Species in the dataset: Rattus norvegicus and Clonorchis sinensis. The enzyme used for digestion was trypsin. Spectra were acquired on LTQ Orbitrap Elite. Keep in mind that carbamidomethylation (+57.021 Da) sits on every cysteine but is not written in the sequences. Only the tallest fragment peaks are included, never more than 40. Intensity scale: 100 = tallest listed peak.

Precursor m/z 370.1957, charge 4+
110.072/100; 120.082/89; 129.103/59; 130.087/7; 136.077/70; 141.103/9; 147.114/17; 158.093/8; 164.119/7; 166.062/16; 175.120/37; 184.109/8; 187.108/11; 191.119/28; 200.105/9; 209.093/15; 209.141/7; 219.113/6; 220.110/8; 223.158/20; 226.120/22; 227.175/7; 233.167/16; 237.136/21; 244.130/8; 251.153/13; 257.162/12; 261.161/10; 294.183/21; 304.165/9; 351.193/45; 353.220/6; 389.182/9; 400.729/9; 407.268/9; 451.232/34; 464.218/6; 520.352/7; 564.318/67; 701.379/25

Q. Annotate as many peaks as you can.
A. 110.072 (imm H); 120.082 (imm F); 136.077 (imm Y); 158.093 (y1-17); 175.120 (y1); 209.141 (int(VH-28)); 223.158 (int(HL-28)); 226.120 (y3(2+)); 233.167 (int(LF-28)); 237.136 (int(VH)); 244.130 (b2); 251.153 (int(HL)); 261.161 (int(LF)); 304.165 (y2); 351.193 (y5(2+)); 389.182 (b3-18); 400.729 (y6(2+)); 451.232 (y3); 464.218 (b4); 564.318 (y4); 701.379 (y5)

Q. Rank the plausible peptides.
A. DKYGDVVHLFER
Match confidence: near certain, 99%

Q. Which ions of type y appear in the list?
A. y1, y2, y3, y4, y5 and y6.

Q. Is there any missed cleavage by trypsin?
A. The missed-cleavage count is 1, with no cut after K2.

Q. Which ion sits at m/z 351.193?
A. That peak, m/z 351.193, is y5(2+): the last 5 residues (HLFER), charge 2+.

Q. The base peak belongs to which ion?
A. The peak at m/z 110.072 comes from imm H, that is, the immonium ion of histidine.